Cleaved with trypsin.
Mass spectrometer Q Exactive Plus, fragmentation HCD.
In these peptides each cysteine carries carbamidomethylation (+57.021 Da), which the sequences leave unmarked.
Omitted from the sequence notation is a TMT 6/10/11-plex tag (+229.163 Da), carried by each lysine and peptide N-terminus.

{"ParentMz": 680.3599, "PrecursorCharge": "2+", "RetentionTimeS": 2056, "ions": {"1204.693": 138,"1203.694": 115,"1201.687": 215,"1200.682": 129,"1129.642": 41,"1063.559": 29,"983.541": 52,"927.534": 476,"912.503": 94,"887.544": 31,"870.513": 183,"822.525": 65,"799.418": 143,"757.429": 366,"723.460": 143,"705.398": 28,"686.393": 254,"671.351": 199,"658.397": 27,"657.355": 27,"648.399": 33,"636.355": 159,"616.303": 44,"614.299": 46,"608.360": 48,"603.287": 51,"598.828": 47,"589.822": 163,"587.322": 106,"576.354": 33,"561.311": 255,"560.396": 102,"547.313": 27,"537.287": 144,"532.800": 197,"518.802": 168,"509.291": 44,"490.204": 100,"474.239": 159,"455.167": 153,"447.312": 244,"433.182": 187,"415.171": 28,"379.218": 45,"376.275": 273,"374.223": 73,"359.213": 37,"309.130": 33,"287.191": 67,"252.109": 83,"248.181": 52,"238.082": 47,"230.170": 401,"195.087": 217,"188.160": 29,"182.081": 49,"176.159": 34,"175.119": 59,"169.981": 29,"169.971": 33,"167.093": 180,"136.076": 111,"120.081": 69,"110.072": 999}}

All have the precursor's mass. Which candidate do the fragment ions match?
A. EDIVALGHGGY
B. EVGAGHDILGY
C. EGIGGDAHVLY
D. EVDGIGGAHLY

Candidate A. Matched b and y ions per candidate: 14 for A, 4 for B, 3 for C and 3 for D.

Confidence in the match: high
Matched peaks:
110.072: H immonium
136.076: Y immonium
167.093: int(GH-CO)
182.081: y1
195.087: int(GH)
230.170: tag ion
252.109: int(GHG)
309.130: int(GHGG)
359.213: b1
415.171: y4-H2O
433.182: y4
474.239: b2
490.204: y5
532.800: b8++
561.311: b9++
587.322: b3
589.822: b10++
603.287: y6
658.397: a4
671.351: p-H2O++
686.393: b4
757.429: b5
870.513: b6
927.534: b7